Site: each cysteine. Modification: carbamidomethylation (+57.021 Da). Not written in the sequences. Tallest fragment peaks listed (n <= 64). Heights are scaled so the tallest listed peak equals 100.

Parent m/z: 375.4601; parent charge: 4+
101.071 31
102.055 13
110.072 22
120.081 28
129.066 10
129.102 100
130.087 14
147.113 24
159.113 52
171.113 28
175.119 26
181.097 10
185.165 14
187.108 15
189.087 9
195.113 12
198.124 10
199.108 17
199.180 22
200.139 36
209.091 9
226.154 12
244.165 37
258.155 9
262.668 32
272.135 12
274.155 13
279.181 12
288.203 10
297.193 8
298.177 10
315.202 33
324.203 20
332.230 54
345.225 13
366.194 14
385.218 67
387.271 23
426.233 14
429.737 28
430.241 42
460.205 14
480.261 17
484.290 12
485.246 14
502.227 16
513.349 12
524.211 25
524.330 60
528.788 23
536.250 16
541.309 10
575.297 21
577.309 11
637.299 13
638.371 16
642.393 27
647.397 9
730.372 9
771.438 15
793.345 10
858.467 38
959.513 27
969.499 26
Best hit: KSVQPTSEERIPK, probability 0.99
Mods: none
Theoretical neutral mass: 1497.8151 Da
Precursor error: -2.5 ppm
Share of listed intensity explained: 37%
From protein: Septin-9 (SEPTIN9, Q9UHD8)
Position in protein: 326-338
Taxon: Homo sapiens
Peak assignments: 129.102 -> y1-H2O, 858.467 -> y7, 244.165 -> y2, 315.202 -> b3, 101.071 -> imm. Q, 429.737 -> y7^2+, 959.513 -> y8, 642.393 -> y5, 147.113 -> y1, 528.788 -> y9^2+, 480.261 -> y8^2+, 199.108 -> b2-NH3, 502.227 -> internal SEER, 771.438 -> y6, 426.233 -> b4-NH3, 130.087 -> y1-NH3, 102.055 -> imm. E, 513.349 -> y4, 226.154 -> y2-H2O, 298.177 -> b3-NH3, 198.124 -> b2-H2O, 297.193 -> b3-H2O

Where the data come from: Sampled organism(s): Homo sapiens. The sample: material: cell line; strain: PEO1. The proteins were cleaved with trypsin. Acquired with HCD fragmentation.